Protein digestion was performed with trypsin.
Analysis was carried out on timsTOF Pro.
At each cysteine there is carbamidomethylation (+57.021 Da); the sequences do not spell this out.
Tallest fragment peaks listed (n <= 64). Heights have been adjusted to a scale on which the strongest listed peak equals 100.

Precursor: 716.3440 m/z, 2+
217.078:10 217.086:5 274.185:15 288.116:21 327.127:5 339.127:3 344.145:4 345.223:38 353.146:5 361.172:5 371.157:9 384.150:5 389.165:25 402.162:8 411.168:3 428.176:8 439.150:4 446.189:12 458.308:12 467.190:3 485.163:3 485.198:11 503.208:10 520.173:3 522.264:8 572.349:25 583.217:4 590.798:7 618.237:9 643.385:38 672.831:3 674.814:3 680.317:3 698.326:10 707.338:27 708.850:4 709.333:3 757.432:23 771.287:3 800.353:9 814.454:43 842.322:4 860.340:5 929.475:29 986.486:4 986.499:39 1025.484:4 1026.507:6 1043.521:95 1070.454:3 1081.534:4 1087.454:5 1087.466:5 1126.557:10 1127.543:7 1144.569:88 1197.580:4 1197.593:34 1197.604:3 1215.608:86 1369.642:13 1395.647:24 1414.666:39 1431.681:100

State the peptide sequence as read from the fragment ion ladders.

Precursor: m/z 716.3440; charge: 2+; neutral mass: 1430.673 Da.

y ions, from the C-terminus, starting at water plus a proton (19.018):
y2 274.185: +255.167 = possibly R + V (order not shown)
y3 345.223: +71.038 = A
y4 458.308: +113.085 = L/I
y5 572.349: +114.041 = N
y6 643.385: +71.036 = A
y7 757.432: +114.047 = N
y8 814.454: +57.022 = G
y9 929.475: +115.021 = D
y10 986.499: +57.024 = G
y11 1043.521: +57.022 = G
y12 1144.569: +101.048 = T
y13 1215.608: +71.039 = A
Delta mass, final y ion to intact peptide (MH+): 216.07 = possibly D + T, or E + S (order not shown)

Reading the b ions from the N-terminus, with a proton (1.007) as the start:
b2 217.078: +216.071 = possibly D + T, or E + S (order not shown)
b3 288.116: +71.038 = A
b4 389.165: +101.049 = T
b5 446.189: +57.024 = G
b6 503.208: +57.019 = G
b7 618.237: +115.029 = D
b? 860.340: +242.103 = possibly N + Q (order not shown)
b? 1087.466: +227.126 = possibly A + R, or L/I + N, or Q + V (order not shown)
MH+ minus water minus the last b ion: 326.20 = an unread stretch

Partial sequence: [216.071]ATGGDGNANLA[255.167]. Any L could be I.

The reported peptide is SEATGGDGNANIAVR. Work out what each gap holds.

216.071 = SE (calculated 216.075)
255.167 = VR (calculated 255.170)
The whole peptide comes to 1430.675 Da, against 1430.673 measured.

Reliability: 99%
Assignments: y2 at 274.19 | y3 at 345.22 | y4 at 458.31 | y5 at 572.35 | y6 at 643.39 | y7 at 757.43 | y8 at 814.45 | y9 at 929.48 | y10 at 986.50 | y11 at 1043.52 | y11++ at 522.26 | y12 at 1144.57 | y13 at 1215.61 | y14++ at 672.83 | b2 at 217.08 | b3 at 288.12 | b4 at 389.17 | b5 at 446.19 | b6 at 503.21 | b7 at 618.24 | b10 at 860.34 | b12 at 1087.47 | y11-NH3 at 1026.51 | y12-H2O at 1126.56 | y12-NH3 at 1127.54 | y13-H2O at 1197.59 | b4-H2O at 371.16 | b5-H2O at 428.18 | b6-H2O at 485.20 | b9-H2O at 771.29 | b10-H2O at 842.32 | b12-NH3 at 1070.45 | a4 at 361.17 | prec-H2O++ at 707.34 | prec at 1431.68